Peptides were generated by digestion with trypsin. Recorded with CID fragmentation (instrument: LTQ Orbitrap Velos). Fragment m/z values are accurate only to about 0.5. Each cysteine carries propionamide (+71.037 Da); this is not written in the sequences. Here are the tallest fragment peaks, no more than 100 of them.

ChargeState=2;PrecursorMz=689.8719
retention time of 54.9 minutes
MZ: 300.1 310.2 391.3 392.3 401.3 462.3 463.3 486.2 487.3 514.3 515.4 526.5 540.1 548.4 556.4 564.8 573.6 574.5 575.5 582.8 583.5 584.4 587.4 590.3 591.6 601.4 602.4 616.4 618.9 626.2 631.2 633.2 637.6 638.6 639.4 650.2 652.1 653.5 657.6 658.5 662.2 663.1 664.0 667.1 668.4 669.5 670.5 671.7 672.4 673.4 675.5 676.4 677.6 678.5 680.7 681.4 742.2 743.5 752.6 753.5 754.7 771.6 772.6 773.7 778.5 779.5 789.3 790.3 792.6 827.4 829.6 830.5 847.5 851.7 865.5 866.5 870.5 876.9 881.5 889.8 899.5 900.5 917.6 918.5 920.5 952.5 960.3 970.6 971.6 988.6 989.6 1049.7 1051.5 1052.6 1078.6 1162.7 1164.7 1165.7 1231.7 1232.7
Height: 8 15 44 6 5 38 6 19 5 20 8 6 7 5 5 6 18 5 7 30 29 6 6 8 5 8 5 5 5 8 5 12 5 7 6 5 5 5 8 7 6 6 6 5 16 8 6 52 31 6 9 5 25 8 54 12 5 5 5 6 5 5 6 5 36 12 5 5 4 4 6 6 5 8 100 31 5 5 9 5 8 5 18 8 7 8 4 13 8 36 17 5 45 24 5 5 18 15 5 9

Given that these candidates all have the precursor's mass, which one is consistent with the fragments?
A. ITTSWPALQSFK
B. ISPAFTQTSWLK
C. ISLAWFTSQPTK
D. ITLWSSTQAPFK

Which one? D, ITLWSSTQAPFK. Matched b and y ions stand at 6 for A, 2 for B, 2 for C and 16 for D.

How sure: 0.99
Annotation: a(3) at 300.1, b(3)-H2O at 310.2, y(3) at 391.3, y(3) 13C at 392.3, y(4) at 462.3, y(4) 13C at 463.3, b(4) at 514.3, b(4) 13C at 515.4, y(10)²⁺ at 582.8, b(5)-H2O at 583.5, b(5)-H2O 13C at 584.4, y(5) at 590.3, b(5) at 601.4, parent-H2O²⁺ at 680.7, y(7) at 778.5, y(7) 13C at 779.5, y(8)-H2O at 847.5, y(8) at 865.5, y(8) 13C at 866.5, b(8)-H2O at 899.5, b(8) at 917.6, b(8) 13C at 918.5, b(9)-H2O at 970.6, b(9) at 988.6, b(9) 13C at 989.6, y(9) at 1051.5, y(9) 13C at 1052.6, y(10) at 1164.7, y(10) 13C at 1165.7, b(11) at 1232.7